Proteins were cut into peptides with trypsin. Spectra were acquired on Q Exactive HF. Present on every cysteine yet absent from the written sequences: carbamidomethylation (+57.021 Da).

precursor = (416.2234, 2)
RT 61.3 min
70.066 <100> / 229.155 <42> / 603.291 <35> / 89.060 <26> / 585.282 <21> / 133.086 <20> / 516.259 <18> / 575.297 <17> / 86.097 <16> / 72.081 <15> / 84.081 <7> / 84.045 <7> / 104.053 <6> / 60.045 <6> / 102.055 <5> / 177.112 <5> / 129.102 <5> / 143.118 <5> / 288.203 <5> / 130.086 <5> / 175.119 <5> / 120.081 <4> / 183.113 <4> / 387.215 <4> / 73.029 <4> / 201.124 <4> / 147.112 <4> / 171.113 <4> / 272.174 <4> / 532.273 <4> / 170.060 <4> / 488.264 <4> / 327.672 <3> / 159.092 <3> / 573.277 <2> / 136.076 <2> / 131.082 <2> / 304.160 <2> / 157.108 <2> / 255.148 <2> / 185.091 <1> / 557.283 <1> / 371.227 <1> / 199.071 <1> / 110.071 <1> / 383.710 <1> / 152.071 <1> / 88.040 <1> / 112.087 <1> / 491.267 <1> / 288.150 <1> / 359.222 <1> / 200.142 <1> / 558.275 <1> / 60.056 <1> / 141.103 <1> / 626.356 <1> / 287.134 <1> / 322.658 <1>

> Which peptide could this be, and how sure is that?
RMVESPL
Estimated confidence: probable, 90%

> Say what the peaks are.
60.045 is S immonium | 70.066 is P immonium | 72.081 is V immonium | 84.045 is E-H2O immonium | 86.097 is L/I immonium | 102.055 is E immonium | 104.053 is M immonium | 112.087 is R-NH3 immonium | 185.091 is SP internal | 229.155 is y2 | 288.150 is b2 | 359.222 is a3 | 387.215 is b3 | 488.264 is a4 | 516.259 is b4 | 575.297 is a5 | 585.282 is b5-H2O | 603.291 is b5

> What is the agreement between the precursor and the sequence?
Calculated m/z: 416.2233; error: +0.3 ppm.

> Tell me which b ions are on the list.
b2, b3, b4 and b5.

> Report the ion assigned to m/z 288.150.
The ion b2 accounts for m/z 288.150: the first 2 residues (RM), charge 1+.

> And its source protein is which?
Urea transporter 1 (Slc14a1, Q8VHL0), residues 378 to 384.